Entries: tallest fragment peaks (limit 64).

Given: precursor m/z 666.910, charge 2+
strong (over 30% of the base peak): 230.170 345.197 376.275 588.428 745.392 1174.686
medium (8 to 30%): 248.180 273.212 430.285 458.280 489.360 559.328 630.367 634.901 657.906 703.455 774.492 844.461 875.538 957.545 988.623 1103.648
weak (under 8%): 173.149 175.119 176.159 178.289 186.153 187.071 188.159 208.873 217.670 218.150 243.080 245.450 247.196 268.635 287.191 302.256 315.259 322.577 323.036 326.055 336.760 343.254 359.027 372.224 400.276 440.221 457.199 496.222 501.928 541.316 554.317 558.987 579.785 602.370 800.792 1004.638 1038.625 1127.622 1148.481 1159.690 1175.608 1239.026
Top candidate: (+229.16)-DITADVLK(+229.16)
Match confidence: confident, 99%
Close rivals: none found
Intensity explained: 65%
Bond coverage: 7 of 7
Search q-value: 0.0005
Fragment matches: {"187.071": "int AD", "230.170": "whole tag", "345.197": "b1", "376.275": "y1", "430.285": "a2", "458.280": "b2", "489.360": "y2", "541.316": "b3-H2O", "559.328": "b3", "588.428": "y3", "602.370": "a4", "630.367": "b4", "657.906": "p-H2O^2", "703.455": "y4", "745.392": "b5", "774.492": "y5", "844.461": "b6", "875.538": "y6", "957.545": "b7", "988.623": "y7"}

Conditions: Digestion of the proteins employed trypsin. Source instrument: Orbitrap Fusion Lumos.